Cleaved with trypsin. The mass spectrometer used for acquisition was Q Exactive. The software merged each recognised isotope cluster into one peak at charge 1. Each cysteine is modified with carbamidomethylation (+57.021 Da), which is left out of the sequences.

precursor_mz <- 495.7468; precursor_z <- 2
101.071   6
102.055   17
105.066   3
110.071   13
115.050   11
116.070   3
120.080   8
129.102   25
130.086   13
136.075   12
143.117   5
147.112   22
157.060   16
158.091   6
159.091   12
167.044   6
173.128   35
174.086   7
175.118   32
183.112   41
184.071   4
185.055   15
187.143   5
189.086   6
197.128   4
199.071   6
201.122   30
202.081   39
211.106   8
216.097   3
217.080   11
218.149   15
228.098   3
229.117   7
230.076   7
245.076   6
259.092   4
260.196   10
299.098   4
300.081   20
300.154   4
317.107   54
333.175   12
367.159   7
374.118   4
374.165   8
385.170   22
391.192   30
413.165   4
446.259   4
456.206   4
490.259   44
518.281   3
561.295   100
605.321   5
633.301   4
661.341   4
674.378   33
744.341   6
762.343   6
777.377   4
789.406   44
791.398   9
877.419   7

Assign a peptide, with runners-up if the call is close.
SNDLAVSER
ID confidence: near certain

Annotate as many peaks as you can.
| m/z | ion |
|---|---|
| 102.055 | imm(E) |
| 158.091 | y1-NH3 |
| 174.086 | a2 |
| 175.118 | y1 |
| 184.071 | b2-H2O |
| 185.055 | b2-NH3 |
| 189.086 | SE-CO internal |
| 199.071 | SE-H2O internal |
| 201.122 | DL-CO internal |
| 202.081 | b2 |
| 217.080 | SE internal |
| 229.117 | DL internal |
| 230.076 | ND internal |
| 299.098 | b3-H2O |
| 300.081 | b3-NH3 |
| 300.154 | DLA internal |
| 317.107 | b3 |
| 374.165 | y3-NH3 |
| 391.192 | y3 |
| 413.165 | b4-NH3 |
| 490.259 | y4 |
| 561.295 | y5 |
| 674.378 | y6 |
| 789.406 | y7 |

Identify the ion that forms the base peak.
The peak at m/z 561.295 is the ion y5, which here means the last 5 residues (AVSER), charge 1+.

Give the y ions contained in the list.
y1, y3, y4, y5, y6 and y7.

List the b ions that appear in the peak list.
b2 and b3.